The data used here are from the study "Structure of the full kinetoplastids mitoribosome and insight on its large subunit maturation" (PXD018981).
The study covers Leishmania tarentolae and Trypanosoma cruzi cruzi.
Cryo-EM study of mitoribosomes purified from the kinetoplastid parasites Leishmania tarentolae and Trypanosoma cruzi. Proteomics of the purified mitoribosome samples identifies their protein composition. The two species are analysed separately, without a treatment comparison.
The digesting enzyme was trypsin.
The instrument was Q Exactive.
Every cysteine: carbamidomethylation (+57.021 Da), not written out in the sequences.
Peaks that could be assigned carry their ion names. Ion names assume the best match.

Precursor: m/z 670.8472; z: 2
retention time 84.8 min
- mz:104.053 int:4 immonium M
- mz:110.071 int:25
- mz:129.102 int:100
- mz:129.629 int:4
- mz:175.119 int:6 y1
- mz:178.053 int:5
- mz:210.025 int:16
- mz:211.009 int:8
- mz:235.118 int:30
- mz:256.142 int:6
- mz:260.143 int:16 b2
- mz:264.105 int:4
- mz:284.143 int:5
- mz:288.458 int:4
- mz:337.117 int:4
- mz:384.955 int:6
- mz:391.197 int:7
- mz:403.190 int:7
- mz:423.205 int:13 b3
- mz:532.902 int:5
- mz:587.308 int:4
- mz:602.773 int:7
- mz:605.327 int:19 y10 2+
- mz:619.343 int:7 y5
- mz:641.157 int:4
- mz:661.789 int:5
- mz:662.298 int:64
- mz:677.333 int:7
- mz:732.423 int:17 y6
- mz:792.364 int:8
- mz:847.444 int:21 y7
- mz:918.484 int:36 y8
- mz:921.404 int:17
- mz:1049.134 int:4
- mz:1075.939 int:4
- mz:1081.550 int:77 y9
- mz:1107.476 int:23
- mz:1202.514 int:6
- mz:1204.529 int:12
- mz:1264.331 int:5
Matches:
  MKYADLELTTR (prob. 0.99)
Theoretical neutral mass: 1339.6806 Da; Precursor mass error: -0.6 ppm; Explained intensity: 35%; Backbone bonds with an ion: 7 of 10; Source protein: Uncharacterized protein (C3747_104g17, A0A2V2WFY8); Protein positions: 10-20; Species: Trypanosoma cruzi; Measured neutral mass: 1339.680 Da